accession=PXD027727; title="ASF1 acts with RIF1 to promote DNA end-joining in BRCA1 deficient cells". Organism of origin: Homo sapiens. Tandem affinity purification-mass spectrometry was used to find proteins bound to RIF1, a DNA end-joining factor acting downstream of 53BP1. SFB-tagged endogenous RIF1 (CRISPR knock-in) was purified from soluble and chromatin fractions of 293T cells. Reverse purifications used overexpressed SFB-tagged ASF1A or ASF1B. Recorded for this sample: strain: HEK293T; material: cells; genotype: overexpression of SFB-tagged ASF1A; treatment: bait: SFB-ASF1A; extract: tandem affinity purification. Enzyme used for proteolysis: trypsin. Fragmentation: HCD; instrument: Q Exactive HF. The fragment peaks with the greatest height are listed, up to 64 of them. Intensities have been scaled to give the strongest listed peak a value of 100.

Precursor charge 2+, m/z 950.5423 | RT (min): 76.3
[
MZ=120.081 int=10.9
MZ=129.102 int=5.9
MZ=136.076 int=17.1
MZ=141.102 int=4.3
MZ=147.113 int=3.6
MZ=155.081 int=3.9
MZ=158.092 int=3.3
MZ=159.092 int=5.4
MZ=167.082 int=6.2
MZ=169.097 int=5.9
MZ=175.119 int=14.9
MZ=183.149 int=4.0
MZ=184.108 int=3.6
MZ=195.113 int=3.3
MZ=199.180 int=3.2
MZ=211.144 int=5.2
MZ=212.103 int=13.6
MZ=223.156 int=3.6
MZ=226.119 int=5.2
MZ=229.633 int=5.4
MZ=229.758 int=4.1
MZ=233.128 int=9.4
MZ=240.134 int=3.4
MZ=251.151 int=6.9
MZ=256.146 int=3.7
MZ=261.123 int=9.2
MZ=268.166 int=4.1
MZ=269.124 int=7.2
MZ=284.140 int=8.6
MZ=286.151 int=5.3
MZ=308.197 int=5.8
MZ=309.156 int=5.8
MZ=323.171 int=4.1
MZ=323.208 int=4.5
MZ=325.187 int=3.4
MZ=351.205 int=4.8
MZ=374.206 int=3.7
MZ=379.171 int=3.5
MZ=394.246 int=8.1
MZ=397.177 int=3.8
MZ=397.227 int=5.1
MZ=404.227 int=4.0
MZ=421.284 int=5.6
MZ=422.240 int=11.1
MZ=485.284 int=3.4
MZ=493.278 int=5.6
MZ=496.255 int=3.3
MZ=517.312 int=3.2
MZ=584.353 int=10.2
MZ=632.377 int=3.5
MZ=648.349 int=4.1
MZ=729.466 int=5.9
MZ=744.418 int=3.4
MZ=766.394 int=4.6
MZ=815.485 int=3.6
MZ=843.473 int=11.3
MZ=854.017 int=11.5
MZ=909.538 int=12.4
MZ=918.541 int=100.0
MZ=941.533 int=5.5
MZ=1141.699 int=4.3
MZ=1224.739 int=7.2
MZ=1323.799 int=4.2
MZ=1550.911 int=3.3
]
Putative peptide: ERQVVM[Oxidation]AVLEALTGVLR
How sure: 90%
Alternatives: none in contention
PTMs: oxidation on M6
Monoisotopic mass: 1899.0612 Da
Explained intensity: 35%
Cleavages seen: 4 of 16
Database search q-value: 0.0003
Protein match: Importin-4 (IPO4, Q8TEX9)
Taxon: Homo sapiens
Observed mass: 1899.070 Da
Assigned peaks:
* 158.092 = y1-NH3
* 175.119 = y1
* 269.124 = b2-NH3
* 286.151 = b2
* 397.177 = b3-NH3
* 496.255 = b4-NH3
* 729.466 = y7
* 918.541 = p-CH4SO++
* 941.533 = p-H2O++
* 1141.699 = y11
* 1224.739 = y12-CH4SO
* 1323.799 = y13-CH4SO